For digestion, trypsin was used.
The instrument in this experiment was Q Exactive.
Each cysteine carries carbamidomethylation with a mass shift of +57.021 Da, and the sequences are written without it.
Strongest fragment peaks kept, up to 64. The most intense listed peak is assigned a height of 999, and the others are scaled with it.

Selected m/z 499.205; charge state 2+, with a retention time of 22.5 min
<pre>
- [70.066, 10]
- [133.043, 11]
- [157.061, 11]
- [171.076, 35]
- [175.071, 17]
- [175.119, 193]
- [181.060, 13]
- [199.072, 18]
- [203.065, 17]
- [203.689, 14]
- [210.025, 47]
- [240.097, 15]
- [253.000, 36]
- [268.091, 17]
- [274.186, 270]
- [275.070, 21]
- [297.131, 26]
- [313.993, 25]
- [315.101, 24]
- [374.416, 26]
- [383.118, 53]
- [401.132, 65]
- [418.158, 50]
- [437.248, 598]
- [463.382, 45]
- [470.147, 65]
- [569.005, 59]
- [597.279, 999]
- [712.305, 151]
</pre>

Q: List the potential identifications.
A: [-17.0265]-QSSDCYVR
Reliability: firm, 99%
Alternatives: none in contention

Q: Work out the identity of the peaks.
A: [(175.119, "y1"), (274.186, "y2"), (437.248, "y3"), (597.279, "y4"), (712.305, "y5"), (199.072, "b2"), (401.132, "b4"), (181.060, "b2-H2O"), (268.091, "b3-H2O"), (383.118, "b4-H2O"), (171.076, "a2"), (157.061, "int. SS-H2O"), (175.071, "int. SS"), (203.065, "int. SD"), (133.043, "immonium C(cam)")]

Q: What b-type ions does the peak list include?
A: b2 and b4.

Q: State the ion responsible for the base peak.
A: Peak at m/z 597.279, assigned y4: the last 4 residues (CYVR), charge 1+.